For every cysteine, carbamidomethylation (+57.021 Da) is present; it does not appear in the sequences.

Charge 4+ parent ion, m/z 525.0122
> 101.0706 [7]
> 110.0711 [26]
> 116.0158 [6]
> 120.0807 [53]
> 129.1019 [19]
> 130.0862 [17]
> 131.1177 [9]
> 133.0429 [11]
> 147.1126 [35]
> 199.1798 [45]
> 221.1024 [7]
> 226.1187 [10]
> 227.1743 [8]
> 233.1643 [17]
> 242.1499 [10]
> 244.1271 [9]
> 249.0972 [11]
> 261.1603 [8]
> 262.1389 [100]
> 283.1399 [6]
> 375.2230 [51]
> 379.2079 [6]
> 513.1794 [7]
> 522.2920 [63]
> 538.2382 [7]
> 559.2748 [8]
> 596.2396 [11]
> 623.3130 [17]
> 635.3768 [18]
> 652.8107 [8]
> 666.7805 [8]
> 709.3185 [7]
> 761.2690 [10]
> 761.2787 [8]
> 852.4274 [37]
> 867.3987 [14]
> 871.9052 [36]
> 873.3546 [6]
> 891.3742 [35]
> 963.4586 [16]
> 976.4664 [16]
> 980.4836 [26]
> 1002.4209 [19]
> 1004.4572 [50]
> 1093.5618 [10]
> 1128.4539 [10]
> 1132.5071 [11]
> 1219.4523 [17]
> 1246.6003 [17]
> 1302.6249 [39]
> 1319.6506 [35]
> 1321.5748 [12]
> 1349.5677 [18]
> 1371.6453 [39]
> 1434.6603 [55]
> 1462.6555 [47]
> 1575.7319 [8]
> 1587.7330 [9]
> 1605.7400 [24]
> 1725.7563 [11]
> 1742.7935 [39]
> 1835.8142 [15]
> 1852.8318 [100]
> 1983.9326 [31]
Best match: IIQHEMDHLQGCLFIDK (prob. 99%)
Modified residues: only the fixed ones
Elemental formula: C92H145N25O27S2
Calculated mass: 2096.0183 Da
Backbone bonds with an ion: 14 of 16
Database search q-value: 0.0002
Precursor neutral mass: 2096.020 Da
Order not fixed by the main ion series: E5-D7
Identified fragments: 101.0706 immonium Q, 110.0711 immonium H, 120.0807 immonium F, 129.1019 y1-H2O, 130.0862 y1-NH3, 133.0429 immonium C(cam), 147.1126 y1, 199.1798 a2, 227.1743 b2, 233.1643 int(LF-CO), 242.1499 int(IQ), 244.1271 y2-H2O, 261.1603 int(LF), 262.1389 y2, 375.2230 y3, 379.2079 int(IQH), 522.2920 y4, 559.2748 b9²⁺, 635.3768 y5, 852.4274 y7, 867.3987 b7, 871.9052 y14²⁺, 963.4586 y8-NH3, 976.4664 a8, 980.4836 y8, 1004.4572 b8, 1093.5618 y9, 1302.6249 b11, 1434.6603 a12, 1462.6555 b12, 1575.7319 b13, 1587.7330 y13-H2O, 1605.7400 y13, 1725.7563 y14-NH3, 1742.7935 y14, 1852.8318 y15-H2O, 1983.9326 y16

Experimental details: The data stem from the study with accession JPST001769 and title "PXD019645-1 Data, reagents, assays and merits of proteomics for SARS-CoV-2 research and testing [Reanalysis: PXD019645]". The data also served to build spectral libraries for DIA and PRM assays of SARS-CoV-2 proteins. The proteins underwent trypsin digestion. The data come from Orbitrap Fusion Lumos.